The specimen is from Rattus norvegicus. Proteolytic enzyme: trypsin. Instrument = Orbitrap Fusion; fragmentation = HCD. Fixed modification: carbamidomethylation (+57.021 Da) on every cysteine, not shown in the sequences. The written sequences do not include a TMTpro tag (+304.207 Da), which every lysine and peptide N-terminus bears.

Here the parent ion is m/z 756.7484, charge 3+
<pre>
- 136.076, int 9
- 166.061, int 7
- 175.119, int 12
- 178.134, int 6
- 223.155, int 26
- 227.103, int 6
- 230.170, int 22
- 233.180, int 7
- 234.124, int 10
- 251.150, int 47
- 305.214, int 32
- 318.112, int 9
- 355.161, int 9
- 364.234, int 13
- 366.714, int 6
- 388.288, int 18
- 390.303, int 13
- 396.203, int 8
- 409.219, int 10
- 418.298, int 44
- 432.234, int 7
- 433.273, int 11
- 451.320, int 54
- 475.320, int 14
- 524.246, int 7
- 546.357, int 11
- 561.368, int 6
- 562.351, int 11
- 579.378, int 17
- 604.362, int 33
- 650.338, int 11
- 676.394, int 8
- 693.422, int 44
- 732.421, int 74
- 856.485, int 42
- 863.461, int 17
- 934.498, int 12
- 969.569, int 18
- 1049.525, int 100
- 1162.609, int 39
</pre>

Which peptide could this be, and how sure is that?
LGEQMADLHLYNQK
Certainty: 99%

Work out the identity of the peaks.
136.076 imm Y; 223.155 internal LH-CO; 251.150 internal LH; 305.214 whole tag; 318.112 internal MAD; 364.234 internal LHL; 390.303 a1; 418.298 b1; 451.320 y1; 475.320 b2; 561.368 y2-H2O; 562.351 y2-NH3; 579.378 y2; 604.362 b3; 650.338 b9^2; 676.394 y3-NH3; 693.422 y3; 732.421 b4; 856.485 y4; 863.461 b5; 934.498 b6; 969.569 y5; 1049.525 b7; 1162.609 b8

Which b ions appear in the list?
b1, b2, b3, b4, b5, b6, b7, b8 and b9.

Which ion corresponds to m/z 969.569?
The signal at m/z 969.569 corresponds to y5, namely the last 5 residues (LYNQK), charge 1+.

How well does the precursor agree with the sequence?
theoretical_mz=756.7483; error=+0.2 ppm.